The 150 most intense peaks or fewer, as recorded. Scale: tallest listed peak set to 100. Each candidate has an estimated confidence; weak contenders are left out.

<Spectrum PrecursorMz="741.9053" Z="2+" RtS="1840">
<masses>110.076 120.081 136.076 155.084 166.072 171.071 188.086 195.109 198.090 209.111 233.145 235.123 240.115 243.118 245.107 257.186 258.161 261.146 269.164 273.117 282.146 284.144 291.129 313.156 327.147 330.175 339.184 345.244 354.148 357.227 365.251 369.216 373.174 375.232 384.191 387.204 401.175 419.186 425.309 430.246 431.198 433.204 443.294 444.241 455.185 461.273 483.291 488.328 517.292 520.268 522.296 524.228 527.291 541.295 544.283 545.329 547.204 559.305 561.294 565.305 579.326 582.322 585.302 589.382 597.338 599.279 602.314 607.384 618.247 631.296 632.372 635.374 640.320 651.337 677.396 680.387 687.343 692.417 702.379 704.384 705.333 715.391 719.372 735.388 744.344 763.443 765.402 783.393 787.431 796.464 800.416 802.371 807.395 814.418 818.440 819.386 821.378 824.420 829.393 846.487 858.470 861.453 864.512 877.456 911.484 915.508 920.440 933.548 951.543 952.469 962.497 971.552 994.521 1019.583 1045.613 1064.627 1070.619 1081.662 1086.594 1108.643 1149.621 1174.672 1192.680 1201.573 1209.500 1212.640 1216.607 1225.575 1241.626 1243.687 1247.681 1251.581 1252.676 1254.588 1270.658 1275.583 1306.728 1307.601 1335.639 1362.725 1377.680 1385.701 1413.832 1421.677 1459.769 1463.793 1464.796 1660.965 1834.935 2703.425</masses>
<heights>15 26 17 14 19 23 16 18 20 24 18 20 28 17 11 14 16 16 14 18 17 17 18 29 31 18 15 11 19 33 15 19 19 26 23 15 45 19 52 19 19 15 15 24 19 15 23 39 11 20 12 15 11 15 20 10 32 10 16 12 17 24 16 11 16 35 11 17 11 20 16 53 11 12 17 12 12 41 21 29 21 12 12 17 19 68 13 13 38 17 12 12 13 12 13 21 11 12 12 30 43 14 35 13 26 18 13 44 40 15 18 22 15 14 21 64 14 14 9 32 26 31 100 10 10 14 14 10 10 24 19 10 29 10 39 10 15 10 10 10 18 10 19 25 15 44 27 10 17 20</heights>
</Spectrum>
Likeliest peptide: KFVIFGATSLQNTG [99%]
Mods: none | Chemical formula: C68H107N17O20 | Monoisotopic mass: 1481.7878 Da | Error: +5.5 ppm | Matched intensity: 26% | Cleavages seen: 11 of 13 | Measured neutral mass: 1481.796 Da | Order not fixed by the main ion series: K1-V3
Fragment annotation: [(291.129, "y3"), (419.186, "y4"), (375.232, "b3"), (488.328, "b4"), (635.374, "b5"), (692.417, "b6"), (763.443, "b7"), (864.512, "b8"), (951.543, "b9"), (1064.627, "b10"), (1192.680, "b11"), (1306.728, "b12"), (704.384, "b13^2+"), (273.117, "y3-H2O"), (401.175, "y4-H2O"), (258.161, "b2-H2O"), (357.227, "b3-H2O"), (846.487, "b8-H2O"), (933.548, "b9-H2O"), (1174.672, "b11-H2O"), (120.081, "immonium F")]

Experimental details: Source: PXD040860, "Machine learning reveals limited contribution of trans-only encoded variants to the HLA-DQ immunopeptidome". The biological material was derived from Homo sapiens. The sample: run type: fraction series; strain: IHW09043; material: HLA-homozygous B lymphoblastoid cells; medium: RPMI with 15% fetal bovine serum and sodium pyruvate; extract: HLA-DQ-bound peptides (SPVL3 antibody affinity eluate); fraction: RP-HPLC fraction 23. Take into account that no protease digestion was applied to these peptides. The data come from TripleTOF 5600.